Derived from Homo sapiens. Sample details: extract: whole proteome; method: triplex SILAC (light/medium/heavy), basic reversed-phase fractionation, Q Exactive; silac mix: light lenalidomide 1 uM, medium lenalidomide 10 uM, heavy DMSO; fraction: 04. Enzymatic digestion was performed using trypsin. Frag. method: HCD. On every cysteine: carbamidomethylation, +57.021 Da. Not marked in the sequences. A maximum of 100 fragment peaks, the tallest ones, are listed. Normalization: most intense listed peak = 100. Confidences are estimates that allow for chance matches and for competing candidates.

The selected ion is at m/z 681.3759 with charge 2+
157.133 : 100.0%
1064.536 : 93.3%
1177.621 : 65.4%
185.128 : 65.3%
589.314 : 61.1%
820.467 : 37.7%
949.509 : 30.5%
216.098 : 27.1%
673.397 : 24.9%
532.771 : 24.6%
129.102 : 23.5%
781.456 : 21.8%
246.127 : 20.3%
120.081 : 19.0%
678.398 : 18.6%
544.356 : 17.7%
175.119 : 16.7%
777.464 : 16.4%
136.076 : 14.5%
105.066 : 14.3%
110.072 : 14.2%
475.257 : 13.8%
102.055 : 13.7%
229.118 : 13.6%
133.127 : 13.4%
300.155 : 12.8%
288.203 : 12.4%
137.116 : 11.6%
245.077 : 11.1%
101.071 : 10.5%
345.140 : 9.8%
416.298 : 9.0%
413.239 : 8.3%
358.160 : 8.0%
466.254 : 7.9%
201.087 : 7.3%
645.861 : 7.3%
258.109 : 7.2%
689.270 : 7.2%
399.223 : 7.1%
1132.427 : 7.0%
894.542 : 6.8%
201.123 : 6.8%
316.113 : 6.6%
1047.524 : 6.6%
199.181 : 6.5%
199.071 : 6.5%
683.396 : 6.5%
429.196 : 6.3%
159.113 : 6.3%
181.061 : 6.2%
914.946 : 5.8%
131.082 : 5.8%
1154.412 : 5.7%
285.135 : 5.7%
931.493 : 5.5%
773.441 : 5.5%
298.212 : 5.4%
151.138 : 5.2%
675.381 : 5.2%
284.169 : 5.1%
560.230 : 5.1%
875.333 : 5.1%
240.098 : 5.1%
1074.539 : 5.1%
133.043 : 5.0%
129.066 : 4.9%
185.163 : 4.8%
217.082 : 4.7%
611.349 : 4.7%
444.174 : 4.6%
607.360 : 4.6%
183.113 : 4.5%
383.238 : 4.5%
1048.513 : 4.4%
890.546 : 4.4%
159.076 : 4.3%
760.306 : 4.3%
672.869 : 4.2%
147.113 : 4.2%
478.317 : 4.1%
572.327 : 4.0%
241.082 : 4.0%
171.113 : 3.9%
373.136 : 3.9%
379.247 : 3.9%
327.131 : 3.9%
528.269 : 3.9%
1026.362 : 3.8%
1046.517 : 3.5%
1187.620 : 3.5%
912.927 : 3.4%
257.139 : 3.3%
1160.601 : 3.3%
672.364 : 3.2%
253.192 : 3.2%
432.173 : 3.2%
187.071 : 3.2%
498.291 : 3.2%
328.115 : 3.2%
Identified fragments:
* 175.119 = y1
* 288.203 = y2
* 416.298 = y3
* 544.356 = y4
* 673.397 = y5
* 820.467 = y6
* 949.509 = y7
* 475.257 = y7++
* 1064.536 = y8
* 532.771 = y8++
* 1177.621 = y9
* 589.314 = y9++
* 645.861 = y10++
* 185.128 = b2
* 298.212 = b3
* 413.239 = b4
* 1074.539 = b9
* 1187.620 = b10
* 931.493 = y7-H2O
* 466.254 = y7-H2O++
* 1046.517 = y8-H2O
* 1160.601 = y9-NH3
* 157.133 = a2
* 672.364 = prec-H2O++
* 201.123 = internal-ID-CO
* 217.082 = internal-DE-CO
* 229.118 = internal-ID
* 240.098 = internal-EQ-H2O
* 245.077 = internal-DE
* 258.109 = internal-EQ
* 358.160 = internal-IDE
* 101.071 = imm. Q
* 102.055 = imm. E
* 120.081 = imm. F
* 672.869 = prec-H2O++ M+1
Best candidate: AIIDEFEQKLR
Probability: 99%
Elemental formula: C61H100N16O19
Monoisotopic mass: 1360.7351 Da
Share of listed intensity explained: 60%
Bonds covered: 10 of 10
From protein: Condensin complex subunit 1 (NCAPD2, Q15021)
Position in protein: 1280-1290
Taxon: Homo sapiens
Precursor neutral mass: 1360.737 Da
Order taken from the database: none